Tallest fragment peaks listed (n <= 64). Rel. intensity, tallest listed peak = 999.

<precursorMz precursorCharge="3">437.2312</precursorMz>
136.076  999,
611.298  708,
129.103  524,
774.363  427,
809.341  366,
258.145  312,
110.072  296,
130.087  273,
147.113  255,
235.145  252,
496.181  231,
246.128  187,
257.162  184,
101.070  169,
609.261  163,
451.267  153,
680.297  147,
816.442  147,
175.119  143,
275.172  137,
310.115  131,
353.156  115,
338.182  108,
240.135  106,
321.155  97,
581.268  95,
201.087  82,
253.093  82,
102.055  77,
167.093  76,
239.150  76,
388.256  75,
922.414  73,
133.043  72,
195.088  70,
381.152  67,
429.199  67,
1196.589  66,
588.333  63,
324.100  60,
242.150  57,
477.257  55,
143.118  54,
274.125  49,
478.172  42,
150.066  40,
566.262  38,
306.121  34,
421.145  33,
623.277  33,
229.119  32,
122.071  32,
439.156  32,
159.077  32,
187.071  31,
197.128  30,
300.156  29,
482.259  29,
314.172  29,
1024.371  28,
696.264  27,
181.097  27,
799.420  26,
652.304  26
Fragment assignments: 147.113 -> y1; 275.172 -> y2; 388.256 -> y3; 588.333 -> y5; 816.442 -> y7; 477.257 -> y8^2; 1196.589 -> y11; 300.156 -> b3; 609.261 -> b6; 922.414 -> b9; 129.103 -> y1-H2O; 130.087 -> y1-NH3; 257.162 -> y2-H2O; 258.145 -> y2-NH3; 799.420 -> y7-NH3; 143.118 -> a2; 581.268 -> a6; 310.115 -> internal GHD; 314.172 -> internal IAE; 381.152 -> internal GEGH; 429.199 -> internal DIAE; 439.156 -> internal EGHD; 101.070 -> immonium Q; 102.055 -> immonium E; 110.072 -> immonium H
Match: LGEGHDIAEIQK (very strong)
Modified residues: none | Formula: C56H92N16O20 | Theoretical neutral mass: 1308.6674 Da | Precursor mass error: +3.3 ppm | Explained intensity: 40% | Backbone bonds with an ion: 9 of 11 | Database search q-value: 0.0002

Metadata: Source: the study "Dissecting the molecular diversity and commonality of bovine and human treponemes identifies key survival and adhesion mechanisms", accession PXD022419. Comparative genomics of bovine digital dermatitis treponemes, human treponemes and a bovine gastrointestinal treponeme, supported by shotgun proteomics of the sequenced strains grown in routine culture. Proteomes were used to confirm expression of genes unique to bovine strains, such as the phosphate utilisation cluster and the mannuronic acid sugar pathway. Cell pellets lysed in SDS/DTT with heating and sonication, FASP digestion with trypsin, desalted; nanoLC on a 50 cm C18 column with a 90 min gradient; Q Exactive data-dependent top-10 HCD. Protease for the digest: trypsin. The spectra were recorded on Q Exactive.